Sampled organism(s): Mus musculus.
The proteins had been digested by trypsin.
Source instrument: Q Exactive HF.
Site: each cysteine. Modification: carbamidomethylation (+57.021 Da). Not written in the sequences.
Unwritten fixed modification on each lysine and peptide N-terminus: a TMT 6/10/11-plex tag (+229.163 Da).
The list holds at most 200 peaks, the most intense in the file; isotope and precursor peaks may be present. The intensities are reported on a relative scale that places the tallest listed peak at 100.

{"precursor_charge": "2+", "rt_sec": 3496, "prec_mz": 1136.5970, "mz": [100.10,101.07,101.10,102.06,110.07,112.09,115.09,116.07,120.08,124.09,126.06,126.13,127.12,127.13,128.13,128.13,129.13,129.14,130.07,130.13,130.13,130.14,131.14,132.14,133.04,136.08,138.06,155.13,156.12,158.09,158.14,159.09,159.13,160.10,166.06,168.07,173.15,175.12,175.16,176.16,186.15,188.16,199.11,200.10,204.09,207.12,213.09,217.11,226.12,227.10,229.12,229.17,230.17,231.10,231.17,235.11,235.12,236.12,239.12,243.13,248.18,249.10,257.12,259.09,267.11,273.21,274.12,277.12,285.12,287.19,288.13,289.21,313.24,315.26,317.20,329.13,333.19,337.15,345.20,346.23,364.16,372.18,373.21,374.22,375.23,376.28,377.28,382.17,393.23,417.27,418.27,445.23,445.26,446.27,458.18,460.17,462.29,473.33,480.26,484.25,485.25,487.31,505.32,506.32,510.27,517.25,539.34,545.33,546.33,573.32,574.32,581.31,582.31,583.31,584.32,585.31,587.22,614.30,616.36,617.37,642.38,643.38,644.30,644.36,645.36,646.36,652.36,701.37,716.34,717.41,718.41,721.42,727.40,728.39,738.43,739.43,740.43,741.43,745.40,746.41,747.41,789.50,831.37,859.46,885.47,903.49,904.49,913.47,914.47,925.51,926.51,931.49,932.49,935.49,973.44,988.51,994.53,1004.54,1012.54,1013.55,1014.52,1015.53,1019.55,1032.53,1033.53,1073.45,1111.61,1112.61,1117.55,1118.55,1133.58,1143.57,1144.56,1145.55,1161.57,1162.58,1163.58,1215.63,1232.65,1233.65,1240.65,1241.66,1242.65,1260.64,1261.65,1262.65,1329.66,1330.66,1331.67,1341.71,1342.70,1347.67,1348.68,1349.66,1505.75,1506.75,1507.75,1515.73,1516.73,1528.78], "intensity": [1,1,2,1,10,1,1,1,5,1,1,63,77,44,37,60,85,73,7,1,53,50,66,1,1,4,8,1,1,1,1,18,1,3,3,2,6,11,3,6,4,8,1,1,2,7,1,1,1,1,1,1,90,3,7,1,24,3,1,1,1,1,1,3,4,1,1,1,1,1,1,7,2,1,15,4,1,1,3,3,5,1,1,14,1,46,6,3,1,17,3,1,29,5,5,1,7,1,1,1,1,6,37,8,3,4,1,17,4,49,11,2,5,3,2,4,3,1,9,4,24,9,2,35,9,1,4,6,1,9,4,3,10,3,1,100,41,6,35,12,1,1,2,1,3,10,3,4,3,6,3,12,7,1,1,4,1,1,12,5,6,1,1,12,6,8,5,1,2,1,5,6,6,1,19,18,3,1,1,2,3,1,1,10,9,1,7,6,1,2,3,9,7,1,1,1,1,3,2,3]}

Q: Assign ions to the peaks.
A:
376.28: y1
505.32: y2
642.38: y3
739.43: y4
925.51: y5
1012.54: y6
1111.61: y7
1240.65: y8
1341.71: y9
317.20: b1
374.22: b2
445.26: b3
573.32: b4
644.36: b5
745.40: b6
931.49: b7
1032.53: b8
1161.57: b9
1260.64: b10
1347.67: b11
487.31: y2-H2O
721.42: y4-H2O
994.53: y6-H2O
727.40: b6-H2O
913.47: b7-H2O
1014.52: b8-H2O
1143.57: b9-H2O
1144.56: b9-NH3
1329.66: b11-H2O
1515.73: b12-H2O
289.21: a1
346.23: a2
417.27: a3
545.33: a4
616.36: a5
717.41: a6
903.49: a7
1004.54: a8
1133.58: a9
1232.65: a10
200.10: int AQ
207.12: int PH-CO
213.09: int TE-H2O
229.12: int EV
231.10: int TE
235.12: int PH
239.12: int HE-CO
249.10: int HE-H2O
257.12: int GAQ
267.11: int HE
274.12: int SW
288.13: int TW
364.16: int PHE
101.07: imm Q
102.06: imm E
110.07: imm H
159.09: imm W
230.17: intact tag
126.13: reporter
127.12: reporter
127.13: reporter
128.13: reporter
128.13: reporter
129.13: reporter
129.14: reporter
130.13: reporter
130.13: reporter
130.14: reporter
131.14: reporter
132.14: reporter isotope
160.10: imm W isotope
231.17: intact tag isotope
236.12: int PH isotope
375.23: b2 isotope
377.28: y1 isotope
418.27: a3 isotope
446.27: b3 isotope
506.32: y2 isotope
546.33: a4 isotope
574.32: b4 isotope
617.37: a5 isotope
643.38: y3 isotope
645.36: b5 isotope
646.36: b5 2nd isotope
718.41: a6 isotope
728.39: b6-H2O isotope
740.43: y4 isotope
741.43: y4 2nd isotope
746.41: b6 isotope
747.41: b6 2nd isotope
904.49: a7 isotope
914.47: b7-H2O isotope
926.51: y5 isotope
932.49: b7 isotope
1013.55: y6 isotope
1015.53: b8-H2O isotope
1033.53: b8 isotope
1112.61: y7 isotope
1145.55: b9-NH3 isotope
1162.58: b9 isotope
1163.58: b9 2nd isotope
1233.65: a10 isotope
1241.66: y8 isotope
1261.65: b10 isotope
1262.65: b10 2nd isotope
1330.66: b11-H2O isotope
1331.67: b11-H2O 2nd isotope
1348.68: b11 isotope
1516.73: b12-H2O isotope

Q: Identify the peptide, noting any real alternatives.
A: SGAQATWTEVSWPHEK [99%]

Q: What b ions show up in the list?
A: b1, b2, b3, b4, b5, b6, b7, b8, b9, b10 and b11.